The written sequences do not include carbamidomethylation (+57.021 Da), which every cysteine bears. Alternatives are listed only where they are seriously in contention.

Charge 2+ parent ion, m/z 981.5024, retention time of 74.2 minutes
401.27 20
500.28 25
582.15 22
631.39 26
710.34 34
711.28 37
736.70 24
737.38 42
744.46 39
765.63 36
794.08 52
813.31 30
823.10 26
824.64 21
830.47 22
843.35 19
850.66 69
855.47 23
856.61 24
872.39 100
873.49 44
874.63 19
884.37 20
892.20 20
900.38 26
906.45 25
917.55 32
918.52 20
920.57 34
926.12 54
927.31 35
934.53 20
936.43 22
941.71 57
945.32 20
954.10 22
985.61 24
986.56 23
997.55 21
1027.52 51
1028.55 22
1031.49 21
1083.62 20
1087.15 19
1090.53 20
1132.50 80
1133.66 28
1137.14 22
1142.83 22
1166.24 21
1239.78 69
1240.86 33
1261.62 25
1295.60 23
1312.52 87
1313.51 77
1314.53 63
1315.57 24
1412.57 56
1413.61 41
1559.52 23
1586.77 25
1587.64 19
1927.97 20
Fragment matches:
* 401.27 = y3 +LLR
* 500.28 = y4 +V
* 744.46 = y6 +DE
* 872.39 = y7 +Q
* 985.61 = y8 +I
* 1132.50 = y9 +F
* 1261.62 = y10 +E
* 631.39 = y10 2+
* 737.38 = y12 2+ +PN
* 765.63 = y13 2+ +G
* 1586.77 = y14 +G
* 794.08 = y14 2+
* 850.66 = y15 2+ +L
* 830.47 = b8
* 1090.53 = b10 +FI
* 855.47 = y7-NH3
* 813.31 = b8-NH3
* 873.49 = y7 iso1
* 1133.66 = y9 iso1
* 1587.64 = y14 iso1
Peptide: DFLGGPNEFIQDEVLLR
Probability: 99%
Error: +0.4 ppm; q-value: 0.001; Neutral mass: 1960.990 Da

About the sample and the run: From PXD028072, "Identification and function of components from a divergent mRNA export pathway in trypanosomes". Organism of origin: Trypanosoma cruzi Dm28c. Conditions of this sample: strain: Dm28c; treatment: pull-down bait TcSub2. Proteins were digested with trypsin. Acquired on LTQ Orbitrap XL ETD. Fragments were measured at unit resolution, so match them within 0.5 m/z.